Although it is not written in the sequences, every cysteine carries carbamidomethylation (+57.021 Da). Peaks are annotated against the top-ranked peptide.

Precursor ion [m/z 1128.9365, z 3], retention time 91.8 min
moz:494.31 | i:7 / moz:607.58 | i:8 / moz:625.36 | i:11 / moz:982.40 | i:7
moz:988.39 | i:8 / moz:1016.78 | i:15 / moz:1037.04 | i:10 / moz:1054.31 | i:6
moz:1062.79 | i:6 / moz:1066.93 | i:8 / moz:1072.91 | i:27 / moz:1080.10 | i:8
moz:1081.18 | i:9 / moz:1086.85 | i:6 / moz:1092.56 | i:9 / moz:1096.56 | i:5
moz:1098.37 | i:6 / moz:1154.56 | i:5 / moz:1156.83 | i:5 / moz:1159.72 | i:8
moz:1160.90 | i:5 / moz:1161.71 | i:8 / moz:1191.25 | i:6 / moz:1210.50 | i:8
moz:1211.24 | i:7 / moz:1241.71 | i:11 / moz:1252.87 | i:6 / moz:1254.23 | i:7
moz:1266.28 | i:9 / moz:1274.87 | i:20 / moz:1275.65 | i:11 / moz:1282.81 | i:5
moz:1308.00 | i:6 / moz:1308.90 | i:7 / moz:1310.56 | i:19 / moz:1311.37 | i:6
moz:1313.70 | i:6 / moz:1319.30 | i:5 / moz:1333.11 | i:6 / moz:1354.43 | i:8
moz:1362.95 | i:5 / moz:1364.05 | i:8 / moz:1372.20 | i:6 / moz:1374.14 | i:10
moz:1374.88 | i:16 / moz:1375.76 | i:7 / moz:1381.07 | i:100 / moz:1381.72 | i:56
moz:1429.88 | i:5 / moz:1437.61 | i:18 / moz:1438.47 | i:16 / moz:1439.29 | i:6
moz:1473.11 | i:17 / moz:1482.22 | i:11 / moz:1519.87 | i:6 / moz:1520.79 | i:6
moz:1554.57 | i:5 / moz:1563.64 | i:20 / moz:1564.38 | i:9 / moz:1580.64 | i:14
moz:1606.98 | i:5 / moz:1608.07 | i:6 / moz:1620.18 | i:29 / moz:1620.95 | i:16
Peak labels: 1154.56 y10; 1241.71 y11; 1161.71 y20++; 1282.81 y22++; 1381.07 y24++; 1437.61 y25++; 625.36 b6; 1072.91 b19++; 1159.72 b21++; 1210.50 b22++; 1274.87 b23++; 1310.56 b24++; 1482.22 b27++; 988.39 b27+++; 1563.64 b28++; 1620.18 b29++; 494.31 b5-H2O; 607.58 b6-H2O; 1374.14 b25++ or b13; 1473.11 y26++ or b27-H2O++
Rank 1: LITLAIPVNKPGRFESFFLSSTEAQQSYLQ
Probability correct: 99%
Molecular formula: C156H242N38O46
Calculated monoisotopic mass: 3383.7765 Da
Share of listed intensity explained: 47%
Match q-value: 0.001
Observed mass: 3383.788 Da
Specificity: one end was not made by the enzyme

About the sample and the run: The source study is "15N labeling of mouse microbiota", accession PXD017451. Experimental condition: organism: Mus musculus gut microbiota; material: stool; treatment: 15N-labelled diet; mixture: labelled sample plus unlabelled day 0 reference. Proteolysis: trypsin. Acquired on LTQ Orbitrap Elite with CID. Low-resolution MS/MS; allow 0.5 m/z on fragment masses.